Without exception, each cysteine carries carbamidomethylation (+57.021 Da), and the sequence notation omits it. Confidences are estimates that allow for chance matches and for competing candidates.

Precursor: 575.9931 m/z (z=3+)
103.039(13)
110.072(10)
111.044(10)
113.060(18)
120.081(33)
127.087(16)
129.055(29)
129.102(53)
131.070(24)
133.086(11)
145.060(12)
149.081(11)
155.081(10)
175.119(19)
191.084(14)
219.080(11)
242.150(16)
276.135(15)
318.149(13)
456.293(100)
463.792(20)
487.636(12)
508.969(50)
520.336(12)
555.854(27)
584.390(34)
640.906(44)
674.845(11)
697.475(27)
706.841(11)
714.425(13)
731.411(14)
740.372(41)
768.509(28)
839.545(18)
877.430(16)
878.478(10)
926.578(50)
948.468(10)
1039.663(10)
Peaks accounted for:
127.087  internal-GP-CO
145.060  b2+
155.081  internal-GP
175.119  y1+
242.150  internal-GLA
318.149  internal-M[Oxidation]GL
456.293  y4+
463.792  y9++
508.969  y15+++
520.336  y10++
555.854  y11++
584.390  y5+
640.906  y13++
697.475  y6+
714.425  y14++
768.509  y7+
839.545  y8+
926.578  y9+
1039.663  y10+
Best candidate: SGGPM[Oxidation]GLAISAALKPALR - 99%
Modified residues: oxidation on M5; Chemical formula: C75H132N22O22S; Monoisotopic mass: 1724.9607 Da; Precursor error: -1.9 ppm; Cleavages seen: 13 of 17; Taxon: Homo sapiens; Neutral mass: 1724.957 Da; Order not fixed by the main ion series: S1-G2, G6-L7, P15-L17

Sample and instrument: The sample derives from Homo sapiens. Conditions of this sample: material: high density lipoprotein (HDL) particles; clinical group: chronic heart failure, NYHA class IIIb; fraction: SCX salt step 200 mM; method: 2D SCX/RP LC-MS/MS, Q Exactive. Peptide fragmentation: HCD.